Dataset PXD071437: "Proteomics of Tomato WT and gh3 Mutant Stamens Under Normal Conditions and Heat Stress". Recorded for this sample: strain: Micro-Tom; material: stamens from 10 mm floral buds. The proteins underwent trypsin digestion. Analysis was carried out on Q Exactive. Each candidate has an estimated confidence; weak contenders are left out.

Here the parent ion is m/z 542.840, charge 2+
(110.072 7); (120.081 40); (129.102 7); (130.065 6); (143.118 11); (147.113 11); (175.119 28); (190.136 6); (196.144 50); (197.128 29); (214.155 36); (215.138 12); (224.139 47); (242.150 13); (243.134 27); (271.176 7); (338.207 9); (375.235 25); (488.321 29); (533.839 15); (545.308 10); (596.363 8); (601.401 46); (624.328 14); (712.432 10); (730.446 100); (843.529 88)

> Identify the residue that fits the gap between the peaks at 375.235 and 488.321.
The spacing of 113.086 matches leucine or isoleucine (L/I), whose residue mass is 113.084.

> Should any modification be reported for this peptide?
Nope.

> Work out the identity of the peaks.
y1 +R at 175.119, y3 +SI at 375.235, y4 +L at 488.321, y5 +L at 601.401, y6 +E at 730.446, y7 +I at 843.529, b2 +QL at 242.150, y2-NH3 at 271.176, y6-H2O at 712.432, b2-H2O at 224.139, b3-NH3 at 338.207, a2 at 214.155, p-H2O²⁺ at 533.839, int. IE-CO at 215.138, int. IE at 243.134

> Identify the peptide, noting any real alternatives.
- QLIELLSIR 99%

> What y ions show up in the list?
y1, y3, y4, y5, y6 and y7.